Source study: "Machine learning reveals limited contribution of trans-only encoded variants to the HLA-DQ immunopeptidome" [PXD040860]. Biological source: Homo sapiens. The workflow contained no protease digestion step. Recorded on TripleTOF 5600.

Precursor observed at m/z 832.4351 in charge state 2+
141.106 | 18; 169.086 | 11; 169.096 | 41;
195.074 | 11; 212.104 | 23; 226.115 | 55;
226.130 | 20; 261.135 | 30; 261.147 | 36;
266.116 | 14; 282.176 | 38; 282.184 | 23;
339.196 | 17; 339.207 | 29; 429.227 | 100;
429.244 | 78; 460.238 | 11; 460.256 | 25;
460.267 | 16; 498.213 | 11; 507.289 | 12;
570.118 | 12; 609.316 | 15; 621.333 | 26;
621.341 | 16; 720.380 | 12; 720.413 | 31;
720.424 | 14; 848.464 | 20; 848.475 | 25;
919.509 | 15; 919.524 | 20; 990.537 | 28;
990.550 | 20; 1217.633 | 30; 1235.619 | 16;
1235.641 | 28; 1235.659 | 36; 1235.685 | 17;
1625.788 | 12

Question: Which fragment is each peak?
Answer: 261.147 y2 | 429.227 y4 | 212.104 b2 | 621.333 b6 | 720.413 b7 | 848.464 b8 | 919.509 b9 | 990.537 b10 | 1235.641 b13 | 195.074 b2-NH3 | 266.116 b3-NH3 | 1217.633 b13-H2O | 282.184 internal PAL

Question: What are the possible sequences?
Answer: {"NPAPQIVQAASSAPALE": "99%"}

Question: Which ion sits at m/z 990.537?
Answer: mz=990.537; ion=b10; description=the first 10 residues (NPAPQIVQAA), charge 1+

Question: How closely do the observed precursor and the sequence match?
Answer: The deviation from the calculated m/z of 832.4361 is -1.2 ppm.

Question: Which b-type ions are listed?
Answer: b2, b6, b7, b8, b9, b10 and b13.

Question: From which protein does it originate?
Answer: NEDD4 family-interacting protein 2 (NDFIP2, Q9NV92), residues 127 to 143.